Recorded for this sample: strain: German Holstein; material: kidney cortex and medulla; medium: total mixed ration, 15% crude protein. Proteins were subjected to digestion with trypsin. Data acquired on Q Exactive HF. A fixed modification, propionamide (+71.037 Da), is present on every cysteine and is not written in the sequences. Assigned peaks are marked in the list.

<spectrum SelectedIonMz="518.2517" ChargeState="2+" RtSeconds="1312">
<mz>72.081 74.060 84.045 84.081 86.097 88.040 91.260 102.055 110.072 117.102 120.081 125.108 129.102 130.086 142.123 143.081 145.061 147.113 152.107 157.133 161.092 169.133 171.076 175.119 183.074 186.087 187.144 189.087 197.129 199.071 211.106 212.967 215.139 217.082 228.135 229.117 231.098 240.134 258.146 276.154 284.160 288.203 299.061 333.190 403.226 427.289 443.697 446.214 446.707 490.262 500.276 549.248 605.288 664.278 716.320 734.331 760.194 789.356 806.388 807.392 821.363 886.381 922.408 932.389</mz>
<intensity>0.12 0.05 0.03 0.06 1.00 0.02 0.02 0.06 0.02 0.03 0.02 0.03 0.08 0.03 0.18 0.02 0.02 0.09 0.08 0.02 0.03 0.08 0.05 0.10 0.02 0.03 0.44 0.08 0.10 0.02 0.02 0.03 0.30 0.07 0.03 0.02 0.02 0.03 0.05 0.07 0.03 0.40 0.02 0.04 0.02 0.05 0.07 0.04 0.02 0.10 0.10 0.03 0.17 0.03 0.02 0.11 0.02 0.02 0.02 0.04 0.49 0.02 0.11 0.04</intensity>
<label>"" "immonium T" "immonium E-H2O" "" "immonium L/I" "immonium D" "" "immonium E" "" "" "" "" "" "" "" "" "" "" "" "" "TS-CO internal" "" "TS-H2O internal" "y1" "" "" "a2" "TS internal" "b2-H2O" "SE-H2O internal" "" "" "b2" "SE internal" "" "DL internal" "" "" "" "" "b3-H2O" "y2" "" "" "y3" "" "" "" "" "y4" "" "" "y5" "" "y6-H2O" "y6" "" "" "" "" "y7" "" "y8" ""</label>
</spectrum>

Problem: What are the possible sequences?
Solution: LTSEDSDLR
Confidence: firm